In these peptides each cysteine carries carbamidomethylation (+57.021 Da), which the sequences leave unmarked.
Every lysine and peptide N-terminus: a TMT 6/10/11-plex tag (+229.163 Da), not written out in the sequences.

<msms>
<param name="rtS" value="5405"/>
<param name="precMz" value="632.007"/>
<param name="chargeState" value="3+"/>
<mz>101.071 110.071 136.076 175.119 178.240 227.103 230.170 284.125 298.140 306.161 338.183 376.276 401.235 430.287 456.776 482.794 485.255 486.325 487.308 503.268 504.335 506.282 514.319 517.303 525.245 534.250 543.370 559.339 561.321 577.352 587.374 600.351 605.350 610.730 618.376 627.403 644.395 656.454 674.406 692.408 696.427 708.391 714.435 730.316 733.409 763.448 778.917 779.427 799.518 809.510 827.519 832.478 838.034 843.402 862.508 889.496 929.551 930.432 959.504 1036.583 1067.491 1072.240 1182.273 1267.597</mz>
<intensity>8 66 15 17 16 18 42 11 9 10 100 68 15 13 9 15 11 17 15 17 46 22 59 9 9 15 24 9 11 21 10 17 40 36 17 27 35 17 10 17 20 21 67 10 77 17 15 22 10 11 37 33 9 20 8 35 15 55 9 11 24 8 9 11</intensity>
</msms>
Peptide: GNLISIHSYNLDYR [99%]
Monoisotopic mass: 1892.9948 Da
Matched intensity: 44%
Backbone bonds with an ion: 9 of 13
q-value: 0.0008
Protein: C-type lectin domain-containing protein (PRG3, A0ABI7Y8M1)
Neutral mass: 1892.999 Da
Order not shown by the fragments: G1-N2, Y9-D12
What each peak is: 175.119 y1 +R, 338.183 y2 +Y, 843.402 y6, 930.432 y7 +S, 1067.491 y8 +H, 534.250 y8 2+, 1267.597 y10 +SI, 401.235 b2 +GN, 514.319 b3 +L, 627.403 b4 +I, 714.435 b5 +S, 827.519 b6 +I, 482.794 b7 2+ +H, 778.917 b12 2+, 525.245 y8-H2O 2+, 696.427 b5-H2O, 809.510 b6-H2O, 517.303 b8-H2O 2+, 486.325 a3, 110.071 H immonium, 136.076 Y immonium, 230.170 tag ion

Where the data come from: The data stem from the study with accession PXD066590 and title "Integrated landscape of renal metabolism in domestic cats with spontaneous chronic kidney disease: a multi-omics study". The sample under study is from Felis catus. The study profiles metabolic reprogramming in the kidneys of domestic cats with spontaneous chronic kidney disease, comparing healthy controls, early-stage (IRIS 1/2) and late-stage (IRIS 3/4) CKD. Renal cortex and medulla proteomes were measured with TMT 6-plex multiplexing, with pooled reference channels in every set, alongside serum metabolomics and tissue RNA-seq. Conditions of this sample: material: kidney medulla. Protease for the digest: trypsin. Spectra from Orbitrap Fusion Lumos.